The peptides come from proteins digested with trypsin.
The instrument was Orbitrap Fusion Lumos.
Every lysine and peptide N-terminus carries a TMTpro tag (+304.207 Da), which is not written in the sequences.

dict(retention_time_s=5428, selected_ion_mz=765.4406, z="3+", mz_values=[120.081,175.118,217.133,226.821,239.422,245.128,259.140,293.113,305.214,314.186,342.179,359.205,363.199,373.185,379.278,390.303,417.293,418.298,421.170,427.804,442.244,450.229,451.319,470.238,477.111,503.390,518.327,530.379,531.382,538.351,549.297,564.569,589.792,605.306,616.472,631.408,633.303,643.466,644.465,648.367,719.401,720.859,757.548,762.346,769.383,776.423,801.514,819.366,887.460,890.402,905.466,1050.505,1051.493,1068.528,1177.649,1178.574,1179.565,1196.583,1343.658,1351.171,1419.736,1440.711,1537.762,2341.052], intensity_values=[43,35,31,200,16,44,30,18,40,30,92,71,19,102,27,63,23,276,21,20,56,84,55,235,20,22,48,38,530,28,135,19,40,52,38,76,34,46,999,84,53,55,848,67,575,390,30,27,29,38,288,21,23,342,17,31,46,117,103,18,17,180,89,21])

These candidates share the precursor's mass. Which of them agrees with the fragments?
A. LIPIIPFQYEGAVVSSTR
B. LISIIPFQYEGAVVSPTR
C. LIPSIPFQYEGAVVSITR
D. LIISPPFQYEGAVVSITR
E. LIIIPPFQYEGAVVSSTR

E
Matched b and y ion counts: 15 for A, 3 for B, 3 for C, 4 for D and 19 for E.

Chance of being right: 99%
Ions assigned:
- b3, 644.465
- b4, 757.548
- y14²⁺, 769.383
- b2, 531.382
- y8, 776.423
- y10, 1068.528
- y9, 905.466
- b1, 418.298
- internal PPFQ, 470.238
- y13, 1440.711
- y5, 549.297
- y11, 1196.583
- y12, 1343.658
- internal PFQ, 373.185
- internal PPF, 342.179
- y14, 1537.762
- y4, 450.229
- y6, 648.367
- internal PPFQYE, 762.346
- a1, 390.303
- y13²⁺, 720.859
- y7, 719.401
- y11-NH3, 1179.565
- internal PF, 245.128
- imm F, 120.081
- tag ion, 305.214
- y11-H2O²⁺, 589.792
- a3, 616.472
- y1, 175.118
- internal PPFQY, 633.303
- internal PF-CO, 217.133
- y11-H2O, 1178.574
- y2-NH3, 259.140
- y9-H2O, 887.460
- y10-NH3, 1051.493
- a2, 503.390
- internal QYE, 421.170
- y3, 363.199
- internal YE, 293.113